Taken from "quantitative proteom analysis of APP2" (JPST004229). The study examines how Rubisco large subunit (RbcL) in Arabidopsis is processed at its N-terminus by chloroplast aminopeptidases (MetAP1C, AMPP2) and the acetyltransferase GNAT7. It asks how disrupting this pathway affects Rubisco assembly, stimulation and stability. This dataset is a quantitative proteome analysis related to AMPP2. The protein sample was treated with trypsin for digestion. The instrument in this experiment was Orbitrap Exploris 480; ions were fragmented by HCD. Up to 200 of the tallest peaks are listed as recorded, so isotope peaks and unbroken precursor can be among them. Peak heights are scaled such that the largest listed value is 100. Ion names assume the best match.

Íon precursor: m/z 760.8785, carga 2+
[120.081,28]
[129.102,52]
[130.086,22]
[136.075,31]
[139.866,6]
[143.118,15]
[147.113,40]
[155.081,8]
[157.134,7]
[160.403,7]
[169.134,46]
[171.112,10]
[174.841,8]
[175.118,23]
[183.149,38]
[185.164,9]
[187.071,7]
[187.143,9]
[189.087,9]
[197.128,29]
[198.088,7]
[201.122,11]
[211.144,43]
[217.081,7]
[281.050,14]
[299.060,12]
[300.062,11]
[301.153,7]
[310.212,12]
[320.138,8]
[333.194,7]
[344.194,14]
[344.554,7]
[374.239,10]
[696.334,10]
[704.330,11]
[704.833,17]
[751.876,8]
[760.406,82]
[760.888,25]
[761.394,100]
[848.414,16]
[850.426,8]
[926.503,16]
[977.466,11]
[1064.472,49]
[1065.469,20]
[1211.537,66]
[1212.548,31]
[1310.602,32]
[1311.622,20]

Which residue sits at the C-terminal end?
That is lysine (K).

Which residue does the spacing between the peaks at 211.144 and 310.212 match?
Taking the difference yields 99.068, in agreement with valine (V), residue mass 99.068.

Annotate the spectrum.
y1 147.113
y3 374.239
y9 1064.472
y10 1211.537
y11 1310.602
y12^2+ 704.330
b2 211.144
b3 310.212
y1-18 129.102
y1-17 130.086
a2 183.149
precursor-18^2+ 751.876
internal-PV-28 169.134
internal-SE-28 189.087
internal-PV 197.128
internal-SE 217.081
internal-PVF 344.194
F immonium 120.081
y12^2+ 13C 704.833
y9 13C 1065.469
y10 13C 1212.548

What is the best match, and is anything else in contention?
LPVFSEEESEQVK
Estimated confidence: confident, 99%

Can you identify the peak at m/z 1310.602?
The peak at m/z 1310.602 comes from y11, that is, the last 11 residues (VFSEEESEQVK), charge 1+.